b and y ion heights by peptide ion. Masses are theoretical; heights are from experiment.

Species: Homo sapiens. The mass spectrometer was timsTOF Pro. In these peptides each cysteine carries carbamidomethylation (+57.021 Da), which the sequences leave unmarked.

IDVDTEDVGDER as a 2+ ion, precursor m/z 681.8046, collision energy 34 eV
1134.491 | 66 <y10>,
1035.422 | 50 <y9>,
920.396 | 96 <y8>,
819.348 | 90 <y7>,
690.305 | 100 <y6>,
673.304 | 10 <b6>,
575.278 | 74 <y5>,
476.210 | 83 <y4>

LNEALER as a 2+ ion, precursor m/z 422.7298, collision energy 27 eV
731.368 | 78 <y6>,
617.325 | 100 <y5>,
488.283 | 69 <y4>,
417.246 | 36 <y3>,
357.177 | 79 <b3>,
304.162 | 46 <y2>

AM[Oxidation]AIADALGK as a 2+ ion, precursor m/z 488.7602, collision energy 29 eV
905.476 | 22 <y9>,
758.441 | 71 <y8>,
687.404 | 28 <y7>,
574.320 | 70 <y6>,
503.282 | 24 <y5>,
388.255 | 52 <y4>,
290.117 | 40 <b3>,
219.080 | 63 <b2>,
204.134 | 100 <y2>